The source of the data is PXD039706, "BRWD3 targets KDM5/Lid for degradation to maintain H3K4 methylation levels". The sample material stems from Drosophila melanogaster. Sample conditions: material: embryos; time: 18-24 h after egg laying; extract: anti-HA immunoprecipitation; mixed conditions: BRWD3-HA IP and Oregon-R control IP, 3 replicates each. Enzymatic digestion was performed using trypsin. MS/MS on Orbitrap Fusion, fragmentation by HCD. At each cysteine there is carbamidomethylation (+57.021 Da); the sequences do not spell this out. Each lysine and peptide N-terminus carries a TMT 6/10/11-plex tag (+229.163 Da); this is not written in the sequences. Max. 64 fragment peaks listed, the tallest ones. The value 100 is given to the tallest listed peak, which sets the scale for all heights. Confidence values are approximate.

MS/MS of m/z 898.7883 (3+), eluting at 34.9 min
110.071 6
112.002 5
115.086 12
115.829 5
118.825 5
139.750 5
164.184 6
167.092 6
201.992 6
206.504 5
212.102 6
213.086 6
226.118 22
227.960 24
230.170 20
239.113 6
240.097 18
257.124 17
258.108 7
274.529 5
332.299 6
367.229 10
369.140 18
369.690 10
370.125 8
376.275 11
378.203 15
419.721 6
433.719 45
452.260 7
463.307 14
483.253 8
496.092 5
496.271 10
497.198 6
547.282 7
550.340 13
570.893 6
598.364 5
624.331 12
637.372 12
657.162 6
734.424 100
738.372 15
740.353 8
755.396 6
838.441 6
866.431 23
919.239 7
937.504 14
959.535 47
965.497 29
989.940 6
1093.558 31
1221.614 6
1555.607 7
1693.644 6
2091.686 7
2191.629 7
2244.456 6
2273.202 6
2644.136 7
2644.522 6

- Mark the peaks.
  376.275 is y(1) +K, 463.307 is y(2) +S, 550.340 is y(3) +S, 637.372 is y(4) +S, 734.424 is y(5) +P, 959.535 is y(7) +PQ, 367.229 is b(1) +H, 496.271 is b(2) +E, 624.331 is b(3) +Q, 738.372 is b(4) +N, 369.690 is b(4) 2+, 866.431 is b(5) +Q, 433.719 is b(5) 2+, 965.497 is b(6) +V, 483.253 is b(6) 2+, 1093.558 is b(7) +Q, 547.282 is b(7) 2+, 1221.614 is b(8) +Q, 838.441 is a(5), 937.504 is a(6), 226.118 is int QP, 240.097 is int EQ-H2O, 257.124 is int QQ, 258.108 is int EQ, 110.071 is immonium H, 230.170 is intact tag

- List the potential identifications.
  HEQNQVQQQEEQPQPSSSK (confidence 99%)

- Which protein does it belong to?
  Ubiquitin carboxyl-terminal hydrolase Usp2 (Usp2, Q8IQ27), residues 272 to 290.

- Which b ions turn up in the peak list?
  b1, b2, b3, b4, b5, b6, b7 and b8.

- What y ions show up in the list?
  y1, y2, y3, y4, y5 and y7.